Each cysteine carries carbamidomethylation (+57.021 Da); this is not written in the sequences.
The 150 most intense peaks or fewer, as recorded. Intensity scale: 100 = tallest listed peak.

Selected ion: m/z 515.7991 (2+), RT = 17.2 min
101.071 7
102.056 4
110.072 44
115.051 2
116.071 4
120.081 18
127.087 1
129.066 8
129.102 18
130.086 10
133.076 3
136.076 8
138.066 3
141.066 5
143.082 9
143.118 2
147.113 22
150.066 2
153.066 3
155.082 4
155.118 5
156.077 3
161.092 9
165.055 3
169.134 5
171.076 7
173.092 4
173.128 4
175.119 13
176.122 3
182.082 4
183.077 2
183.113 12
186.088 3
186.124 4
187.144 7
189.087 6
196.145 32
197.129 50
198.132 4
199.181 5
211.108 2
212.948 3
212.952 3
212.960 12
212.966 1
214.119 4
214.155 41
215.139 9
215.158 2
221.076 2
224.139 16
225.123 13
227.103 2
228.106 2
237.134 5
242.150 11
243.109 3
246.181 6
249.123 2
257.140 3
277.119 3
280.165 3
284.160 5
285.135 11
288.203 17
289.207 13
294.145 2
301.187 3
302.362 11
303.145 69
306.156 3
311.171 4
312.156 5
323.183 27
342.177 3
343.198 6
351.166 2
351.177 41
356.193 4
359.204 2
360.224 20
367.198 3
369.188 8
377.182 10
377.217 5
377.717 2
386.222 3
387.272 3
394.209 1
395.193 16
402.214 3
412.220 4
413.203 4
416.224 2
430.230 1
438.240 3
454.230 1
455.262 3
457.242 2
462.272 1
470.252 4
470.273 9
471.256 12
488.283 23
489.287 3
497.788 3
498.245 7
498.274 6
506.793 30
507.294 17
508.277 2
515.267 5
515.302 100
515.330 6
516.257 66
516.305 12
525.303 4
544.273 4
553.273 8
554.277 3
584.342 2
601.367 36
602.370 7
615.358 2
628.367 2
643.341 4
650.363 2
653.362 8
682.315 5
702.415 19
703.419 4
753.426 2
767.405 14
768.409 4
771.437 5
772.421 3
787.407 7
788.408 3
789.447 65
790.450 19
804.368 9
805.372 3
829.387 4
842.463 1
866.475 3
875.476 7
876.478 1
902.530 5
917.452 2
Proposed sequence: QLSTLQNVK
Assignment confidence: almost certain, 99%
Mods: none
Intensity explained: 36%
Bond coverage: 8 of 8
Measured neutral mass: 1029.584 Da
Peak annotations: 789.447 [y7], 214.155 [a2], 601.367 [y5], 506.793 [prec-H2O^2], 488.283 [y4], 147.113 [y1], 360.224 [y3], 790.450 [y7 M+1], 702.415 [y6], 129.102 [y1-H2O], 507.294 [prec-H2O^2 M+1], 224.139 [b2-H2O], 767.405 [b7-H2O], 225.123 [b2-NH3], 471.256 [y4-NH3], 242.150 [b2], 130.086 [y1-NH3], 470.273 [y4-H2O], 653.362 [b6-H2O], 602.370 [y5 M+1], 101.071 [a1], 246.181 [y2], 343.198 [y3-NH3], 312.156 [b3-NH3], 902.530 [y8], 771.437 [y7-H2O], 311.171 [b3-H2O], 703.419 [y6 M+1], 356.193 [internal-LQN], 768.409 [b7-H2O M+1], 412.220 [b4-H2O], 413.203 [b4-NH3], 525.303 [b5-H2O], 866.475 [b8-H2O], 772.421 [y7-NH3], 342.177 [internal-QNV], 489.287 [y4 M+1], 301.187 [y5^2], 386.222 [y7-H2O^2], 455.262 [internal-LQNV], 215.158 [a2 M+1], 457.242 [internal-TLQN], 584.342 [y5-NH3], 430.230 [b4]

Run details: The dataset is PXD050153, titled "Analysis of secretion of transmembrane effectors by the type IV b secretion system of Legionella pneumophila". This sample is of Legionella pneumophila origin. The digest was prepared with trypsin. Fragmentation was carried out by HCD, with Q Exactive as the instrument.